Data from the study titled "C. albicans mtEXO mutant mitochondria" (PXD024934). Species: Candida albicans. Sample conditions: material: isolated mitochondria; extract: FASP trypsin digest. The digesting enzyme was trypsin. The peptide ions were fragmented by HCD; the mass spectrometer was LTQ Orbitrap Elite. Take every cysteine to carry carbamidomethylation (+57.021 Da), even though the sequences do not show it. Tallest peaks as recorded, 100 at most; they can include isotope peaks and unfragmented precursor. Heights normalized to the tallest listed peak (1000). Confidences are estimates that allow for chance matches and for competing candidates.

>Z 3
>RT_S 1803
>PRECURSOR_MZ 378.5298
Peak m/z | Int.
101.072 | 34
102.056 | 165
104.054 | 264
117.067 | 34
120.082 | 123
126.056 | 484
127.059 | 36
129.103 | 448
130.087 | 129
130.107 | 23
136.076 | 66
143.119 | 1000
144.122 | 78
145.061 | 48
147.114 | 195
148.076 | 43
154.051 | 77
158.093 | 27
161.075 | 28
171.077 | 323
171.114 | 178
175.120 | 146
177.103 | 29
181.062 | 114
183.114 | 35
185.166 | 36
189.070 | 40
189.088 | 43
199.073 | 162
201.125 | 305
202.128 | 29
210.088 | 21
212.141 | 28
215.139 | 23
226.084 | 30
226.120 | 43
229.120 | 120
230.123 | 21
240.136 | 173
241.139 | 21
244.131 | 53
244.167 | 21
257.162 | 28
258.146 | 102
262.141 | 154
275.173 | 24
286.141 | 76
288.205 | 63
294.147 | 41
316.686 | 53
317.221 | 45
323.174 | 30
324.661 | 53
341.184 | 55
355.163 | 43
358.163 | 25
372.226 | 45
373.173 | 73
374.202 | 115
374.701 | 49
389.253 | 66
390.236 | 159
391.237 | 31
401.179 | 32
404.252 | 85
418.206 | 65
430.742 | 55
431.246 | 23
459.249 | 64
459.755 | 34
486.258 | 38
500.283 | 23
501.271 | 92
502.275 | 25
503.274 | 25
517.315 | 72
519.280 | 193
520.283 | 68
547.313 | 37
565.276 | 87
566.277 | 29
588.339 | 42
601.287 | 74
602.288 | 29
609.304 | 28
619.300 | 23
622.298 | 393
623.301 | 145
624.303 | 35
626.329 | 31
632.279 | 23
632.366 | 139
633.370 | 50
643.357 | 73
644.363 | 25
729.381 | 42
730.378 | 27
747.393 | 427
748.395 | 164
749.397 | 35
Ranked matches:
  ESGIDLEKDK, 99%
Mods: none | Molecular formula: C47H80N12O20 | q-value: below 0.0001 | Protein: Heat shock protein SSC1, mitochondrial (SSC1, P83784) | Taxon: Candida albicans | Neutral mass: 1132.568 Da
Annotated peaks: a1 at 102.06 | y1-H2O at 129.10 | y1-NH3 at 130.09 | y1-H2O iso1 at 130.11 | y1 at 147.11 | a2 at 189.09 | b2-H2O at 199.07 | internal SGI-H2O at 240.14 | internal SGI-H2O iso1 at 241.14 | y2-H2O at 244.13 | internal SGI at 258.15 | y2 at 262.14 | internal GID at 286.14 | y5^2 at 316.69 | internal EKD-H2O at 355.16 | internal DLE at 358.16 | y3-H2O at 372.23 | internal EKD at 373.17 | y6^2 at 374.20 | y6^2 iso1 at 374.70 | y3 at 390.24 | y3 iso1 at 391.24 | y7^2 at 430.74 | y7^2 iso1 at 431.25 | y8^2 at 459.25 | y8^2 iso1 at 459.76 | internal DLEK at 486.26 | y4-H2O at 501.27 | y4-H2O iso1 at 502.28 | y4 at 519.28 | y4 iso1 at 520.28 | y5 at 632.37 | y5 iso1 at 633.37 | y6-H2O at 729.38 | y6 at 747.39 | y6 iso1 at 748.40 | y6 iso2 at 749.40